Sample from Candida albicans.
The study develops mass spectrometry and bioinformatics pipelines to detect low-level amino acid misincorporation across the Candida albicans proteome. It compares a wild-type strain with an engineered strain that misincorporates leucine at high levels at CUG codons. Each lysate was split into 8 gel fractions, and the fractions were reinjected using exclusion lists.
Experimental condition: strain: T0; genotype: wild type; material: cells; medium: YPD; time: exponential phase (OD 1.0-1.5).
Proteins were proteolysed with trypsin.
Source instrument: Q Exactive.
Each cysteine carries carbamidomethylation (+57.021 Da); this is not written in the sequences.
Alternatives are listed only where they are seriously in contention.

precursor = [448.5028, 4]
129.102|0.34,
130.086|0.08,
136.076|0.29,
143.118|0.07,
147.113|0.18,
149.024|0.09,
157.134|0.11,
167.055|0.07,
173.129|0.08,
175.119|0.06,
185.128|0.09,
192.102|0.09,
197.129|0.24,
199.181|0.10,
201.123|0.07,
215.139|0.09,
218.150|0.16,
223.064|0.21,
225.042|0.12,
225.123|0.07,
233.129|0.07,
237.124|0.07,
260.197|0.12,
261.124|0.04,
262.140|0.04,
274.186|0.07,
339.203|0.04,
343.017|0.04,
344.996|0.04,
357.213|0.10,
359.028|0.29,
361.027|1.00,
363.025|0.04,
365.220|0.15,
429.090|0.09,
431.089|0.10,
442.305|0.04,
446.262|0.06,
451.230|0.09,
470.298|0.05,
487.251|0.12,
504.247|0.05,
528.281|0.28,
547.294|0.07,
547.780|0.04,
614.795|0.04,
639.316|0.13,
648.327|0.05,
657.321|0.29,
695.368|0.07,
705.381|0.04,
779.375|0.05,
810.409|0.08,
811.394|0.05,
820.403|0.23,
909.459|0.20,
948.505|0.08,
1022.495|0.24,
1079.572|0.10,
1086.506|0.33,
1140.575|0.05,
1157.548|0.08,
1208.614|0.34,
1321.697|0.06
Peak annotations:
mz,ion
147.113,y1 +K
260.197,y2 +L
446.262,y4 +GE
705.381,y7 +AST
820.403,y8 +D
948.505,y9 +K
1208.614,y11 +PY
1321.697,y12 +I
470.298,b4
129.102,y1-H2O
130.086,y1-NH3
547.780,y10-NH3^2+
199.181,a2
442.305,a4
357.213,int IDK
504.247,int PYKD
136.076,immonium Y
Plausible peptides:
#1 IIDKIPYKDASTGELK - firm, 99%
Modifications: none
Intensity explained: 27%
Cleavages seen: 8 of 15
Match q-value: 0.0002
Protein: Uncharacterized protein (CAALFM_C202310WA, A0A1D8PGJ9)
Protein positions: 110-125
Residues whose order the peaks leave open: I1-K4, P6-Y7, A10-T12, G13-E14